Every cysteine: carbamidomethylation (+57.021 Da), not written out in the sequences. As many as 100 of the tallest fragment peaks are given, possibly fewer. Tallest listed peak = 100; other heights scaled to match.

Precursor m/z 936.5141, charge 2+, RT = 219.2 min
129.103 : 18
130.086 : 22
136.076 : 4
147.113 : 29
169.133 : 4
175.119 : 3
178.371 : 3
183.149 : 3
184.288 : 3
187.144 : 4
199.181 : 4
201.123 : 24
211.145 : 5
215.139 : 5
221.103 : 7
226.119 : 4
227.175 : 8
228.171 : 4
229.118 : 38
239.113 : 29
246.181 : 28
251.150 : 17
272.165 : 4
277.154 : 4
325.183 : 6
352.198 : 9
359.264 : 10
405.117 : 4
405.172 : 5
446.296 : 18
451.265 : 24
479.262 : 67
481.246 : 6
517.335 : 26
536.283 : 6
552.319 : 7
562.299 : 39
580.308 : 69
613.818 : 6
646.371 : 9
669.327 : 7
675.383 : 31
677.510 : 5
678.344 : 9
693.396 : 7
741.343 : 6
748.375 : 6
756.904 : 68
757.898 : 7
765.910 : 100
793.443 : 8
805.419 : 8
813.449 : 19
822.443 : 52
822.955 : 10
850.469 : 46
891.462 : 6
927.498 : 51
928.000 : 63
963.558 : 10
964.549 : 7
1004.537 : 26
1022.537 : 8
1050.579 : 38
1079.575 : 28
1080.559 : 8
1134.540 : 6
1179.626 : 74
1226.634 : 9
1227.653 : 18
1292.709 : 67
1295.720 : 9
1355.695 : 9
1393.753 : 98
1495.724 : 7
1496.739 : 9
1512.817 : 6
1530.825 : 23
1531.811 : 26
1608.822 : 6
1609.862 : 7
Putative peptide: DIIHTIESLGFEASLVK - 99%
Modifications: none | Molecular formula: C85H138N20O27 | Cleavages seen: 15 of 16 | Protein match: Copper-transporting ATPase 1 (ATP7A, Q04656) | Protein positions: 617-633 | Taxon: Homo sapiens
Explained peaks:
* 129.103 = y1-H2O
* 130.086 = y1-NH3
* 147.113 = y1
* 187.144 = internal TI-CO
* 199.181 = internal II-CO
* 201.123 = a2
* 215.139 = internal TI
* 221.103 = internal HT-H2O
* 227.175 = internal II
* 228.171 = y2-H2O
* 229.118 = b2
* 239.113 = internal HT
* 246.181 = y2
* 251.150 = internal IH
* 352.198 = internal IHT
* 359.264 = y3
* 446.296 = y4
* 451.265 = a4
* 479.262 = b4
* 517.335 = y5
* 562.299 = b5-H2O
* 580.308 = b5
* 613.818 = b11²⁺
* 646.371 = y6
* 675.383 = b6-H2O
* 678.344 = b12²⁺
* 693.396 = b6
* 748.375 = b14-H2O²⁺
* 756.904 = y14-H2O²⁺
* 765.910 = y14²⁺
* 793.443 = y7
* 813.449 = y15-H2O²⁺
* 822.443 = b7
* 850.469 = y8
* 891.462 = b8-H2O
* 927.498 = precursor-H2O²⁺
* 928.000 = precursor-NH3²⁺
* 963.558 = y9
* 1004.537 = b9-H2O
* 1022.537 = b9
* 1050.579 = y10
* 1079.575 = b10
* 1179.626 = y11
* 1226.634 = b11
* 1292.709 = y12
* 1355.695 = b12
* 1393.753 = y13
* 1495.724 = b14-H2O
* 1496.739 = b14-H2O isotope
* 1512.817 = y14-H2O
* 1530.825 = y14
* 1608.822 = b15-H2O

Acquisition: Biological source: Homo sapiens. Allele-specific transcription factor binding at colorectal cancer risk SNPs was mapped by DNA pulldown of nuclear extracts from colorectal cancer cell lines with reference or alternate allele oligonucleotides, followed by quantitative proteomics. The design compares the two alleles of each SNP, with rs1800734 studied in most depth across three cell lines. Sample details: strain: LoVo. The sample was digested using trypsin. Fragmentation mode: HCD.